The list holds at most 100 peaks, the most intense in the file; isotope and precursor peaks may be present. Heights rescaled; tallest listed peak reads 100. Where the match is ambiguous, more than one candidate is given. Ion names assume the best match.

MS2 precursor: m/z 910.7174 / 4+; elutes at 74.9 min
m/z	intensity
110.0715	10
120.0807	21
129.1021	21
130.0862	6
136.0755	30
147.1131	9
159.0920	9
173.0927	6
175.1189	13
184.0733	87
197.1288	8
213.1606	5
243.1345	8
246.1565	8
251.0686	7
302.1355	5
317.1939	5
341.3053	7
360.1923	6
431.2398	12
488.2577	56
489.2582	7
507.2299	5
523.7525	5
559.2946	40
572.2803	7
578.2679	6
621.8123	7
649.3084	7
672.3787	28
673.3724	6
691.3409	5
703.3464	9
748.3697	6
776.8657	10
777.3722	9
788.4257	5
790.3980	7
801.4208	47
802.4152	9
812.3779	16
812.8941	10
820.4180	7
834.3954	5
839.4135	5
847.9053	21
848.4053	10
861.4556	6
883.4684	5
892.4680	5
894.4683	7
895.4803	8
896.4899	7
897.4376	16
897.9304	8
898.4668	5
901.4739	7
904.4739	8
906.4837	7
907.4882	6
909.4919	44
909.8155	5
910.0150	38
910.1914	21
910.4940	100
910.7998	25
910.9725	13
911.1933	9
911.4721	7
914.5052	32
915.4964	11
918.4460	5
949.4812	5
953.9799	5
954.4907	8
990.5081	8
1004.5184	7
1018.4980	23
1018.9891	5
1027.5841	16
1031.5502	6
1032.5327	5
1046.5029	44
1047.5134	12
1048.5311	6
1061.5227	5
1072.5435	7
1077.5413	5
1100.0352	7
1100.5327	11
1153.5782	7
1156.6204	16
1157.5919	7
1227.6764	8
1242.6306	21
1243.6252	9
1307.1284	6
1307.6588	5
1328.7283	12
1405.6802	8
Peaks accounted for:
175.1189,y1
246.1565,y2
317.1939,y3
431.2398,y4
488.2577,y5
559.2946,y6
672.3787,y7
801.4208,y8
914.5052,y9
1027.5841,y10
1156.6204,y11
1227.6764,y12
1328.7283,y13
790.3980,b7
918.4460,b9
1046.5029,b11
523.7525,b11^2+
572.2803,b12^2+
1242.6306,b13
621.8123,b13^2+
1405.6802,b14
703.3464,b14^2+
776.8657,b15^2+
812.3779,b16^2+
847.9053,b17^2+
897.4376,b18^2+
953.9799,b19^2+
1018.4980,b20^2+
1100.0352,b21^2+
1307.1284,b25^2+
915.4964,y17-17^2+
173.0927,internal-TA
197.1288,internal-PV
213.1606,internal-VL
243.1345,internal-LE
302.1355,internal-TAE
360.1923,internal-PVY
507.2299,internal-PVYM(ox)
578.2679,internal-PVYM(ox)A
136.0755,Y immonium
489.2582,y5 M+1
777.3722,b15^2+ M+1
848.4053,b17^2+ M+1
1047.5134,b11 M+1
1100.5327,b21^2+ M+1
1243.6252,b13 M+1
Best match: GNYAERVGAGAPVYM(ox)AAVLEYLTAEILELAGNAAR (confidence 99%)
Monoisotopic mass: 3638.8403 Da
Mass error: +0.1 ppm
Share of listed intensity explained: 50%
Cleavages seen: 26 of 34
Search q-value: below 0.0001
Measured neutral mass: 3638.840 Da
Order taken from the database: G1-V7, G8-A9, G10-A11

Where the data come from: The study's record names Homo sapiens and Mus musculus. Recorded for this sample: strain: C57BL/6; material: cerebellum; genotype: wild type; extract: whole tissue lysate (8 M urea); method: Orbitrap Exploris 480. Proteins were cut into peptides with trypsin. Spectra were acquired by HCD fragmentation.